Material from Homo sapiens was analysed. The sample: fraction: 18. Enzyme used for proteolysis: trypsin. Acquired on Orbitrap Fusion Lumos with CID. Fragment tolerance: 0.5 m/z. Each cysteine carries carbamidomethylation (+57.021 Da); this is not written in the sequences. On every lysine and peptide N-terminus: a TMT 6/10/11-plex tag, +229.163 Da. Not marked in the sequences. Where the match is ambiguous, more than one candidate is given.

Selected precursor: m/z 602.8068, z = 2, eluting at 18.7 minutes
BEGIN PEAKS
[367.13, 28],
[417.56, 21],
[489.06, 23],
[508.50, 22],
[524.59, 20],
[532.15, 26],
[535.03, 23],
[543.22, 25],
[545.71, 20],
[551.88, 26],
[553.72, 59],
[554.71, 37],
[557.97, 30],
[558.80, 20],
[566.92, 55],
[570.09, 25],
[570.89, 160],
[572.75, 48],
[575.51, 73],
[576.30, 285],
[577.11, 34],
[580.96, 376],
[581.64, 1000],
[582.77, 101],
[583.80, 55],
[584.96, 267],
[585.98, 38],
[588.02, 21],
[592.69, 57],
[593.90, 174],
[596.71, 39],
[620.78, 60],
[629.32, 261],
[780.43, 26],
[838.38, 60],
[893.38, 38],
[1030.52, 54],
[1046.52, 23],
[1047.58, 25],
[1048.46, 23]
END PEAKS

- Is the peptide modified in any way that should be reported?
  None.

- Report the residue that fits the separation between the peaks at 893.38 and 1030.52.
  With a residue mass of 137.06, histidine (H) matches the gap of 137.14.

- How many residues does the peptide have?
  7 residues.

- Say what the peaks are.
  576.30: y4, 838.38: y6, 367.13: b1, 629.32: b3, 893.38: b5, 1030.52: b6, 593.90: parent-H2O 2+, 577.11: y4 iso1

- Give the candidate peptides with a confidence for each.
  HFDTYHR, fairly confident

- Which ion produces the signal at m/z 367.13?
  That's b1 at m/z 367.13, in other words the first residue (H), charge 1+.

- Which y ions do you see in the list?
  y4 and y6.

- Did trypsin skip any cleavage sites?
  Missed sites: 0.

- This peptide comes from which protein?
  Plakophilin-2 (PKP2, Q99959), residues 213 to 219.